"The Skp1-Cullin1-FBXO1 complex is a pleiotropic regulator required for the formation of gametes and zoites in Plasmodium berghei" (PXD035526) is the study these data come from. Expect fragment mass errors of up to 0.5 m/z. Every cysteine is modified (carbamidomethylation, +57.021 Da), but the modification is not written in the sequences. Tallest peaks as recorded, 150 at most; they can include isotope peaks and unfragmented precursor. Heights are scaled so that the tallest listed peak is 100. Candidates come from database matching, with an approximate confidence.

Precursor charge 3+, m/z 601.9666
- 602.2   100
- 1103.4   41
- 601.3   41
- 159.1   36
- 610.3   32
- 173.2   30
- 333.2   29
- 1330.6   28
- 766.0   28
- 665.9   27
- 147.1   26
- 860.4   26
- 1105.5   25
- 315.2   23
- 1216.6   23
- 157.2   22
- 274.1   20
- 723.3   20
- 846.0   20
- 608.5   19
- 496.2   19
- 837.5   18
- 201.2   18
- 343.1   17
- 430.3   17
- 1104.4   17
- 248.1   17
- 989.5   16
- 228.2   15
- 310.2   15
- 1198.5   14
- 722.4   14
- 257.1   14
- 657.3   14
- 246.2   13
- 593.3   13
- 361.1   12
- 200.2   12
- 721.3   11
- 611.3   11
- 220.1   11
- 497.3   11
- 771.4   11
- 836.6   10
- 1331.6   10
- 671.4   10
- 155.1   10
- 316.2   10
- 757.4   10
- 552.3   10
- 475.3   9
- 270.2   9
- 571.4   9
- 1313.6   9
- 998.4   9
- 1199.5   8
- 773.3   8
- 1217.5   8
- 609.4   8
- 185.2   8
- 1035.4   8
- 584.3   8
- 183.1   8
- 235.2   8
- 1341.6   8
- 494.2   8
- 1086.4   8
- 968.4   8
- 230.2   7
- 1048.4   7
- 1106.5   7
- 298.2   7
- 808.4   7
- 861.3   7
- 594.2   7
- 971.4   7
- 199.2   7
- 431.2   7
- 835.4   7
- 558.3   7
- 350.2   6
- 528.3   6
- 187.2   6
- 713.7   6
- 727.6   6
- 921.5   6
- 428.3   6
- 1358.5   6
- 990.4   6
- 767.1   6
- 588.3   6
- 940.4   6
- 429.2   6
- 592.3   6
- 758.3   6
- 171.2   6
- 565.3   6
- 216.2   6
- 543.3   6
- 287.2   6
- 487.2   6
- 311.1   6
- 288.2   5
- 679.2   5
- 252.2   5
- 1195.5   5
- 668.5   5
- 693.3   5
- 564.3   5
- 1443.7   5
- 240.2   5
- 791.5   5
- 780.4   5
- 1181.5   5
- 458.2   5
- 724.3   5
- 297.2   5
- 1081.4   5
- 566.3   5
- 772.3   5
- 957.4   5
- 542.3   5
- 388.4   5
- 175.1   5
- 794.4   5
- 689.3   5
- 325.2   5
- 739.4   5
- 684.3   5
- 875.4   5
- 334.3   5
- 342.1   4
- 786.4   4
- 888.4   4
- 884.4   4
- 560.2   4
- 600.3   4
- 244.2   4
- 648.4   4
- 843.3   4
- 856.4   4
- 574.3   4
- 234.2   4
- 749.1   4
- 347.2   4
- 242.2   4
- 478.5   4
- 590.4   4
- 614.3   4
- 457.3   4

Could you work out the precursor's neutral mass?
1802.878 Da, the result of (m/z minus 1.00728) times 3.

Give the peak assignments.
147.1: y1, 333.2: y2, 496.2: y3, 610.3: y4, 723.3: y5, 860.4: y6, 989.5: y7, 1103.4: y8, 552.3: y8^2+, 1216.6: y9, 1330.6: y10, 665.9: y10^2+, 1443.7: y11, 722.4: y11^2+, 766.0: y12^2+, 846.0: y13^2+, 274.1: b2, 361.1: b3, 588.3: b5, 1081.4: b9, 315.2: y2-H2O, 592.3: y4-H2O, 343.1: b3-H2O, 684.3: b6-NH3, 246.2: a2, 159.1: imm. W, 611.3: y4 isotope, 724.3: y5 isotope, 861.3: y6 isotope, 990.4: y7 isotope, 1104.4: y8 isotope, 1217.5: y9 isotope, 1331.6: y10 isotope

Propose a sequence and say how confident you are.
ICSLNLNEHINYWK - 99%

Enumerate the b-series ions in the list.
b2, b3, b5 and b9.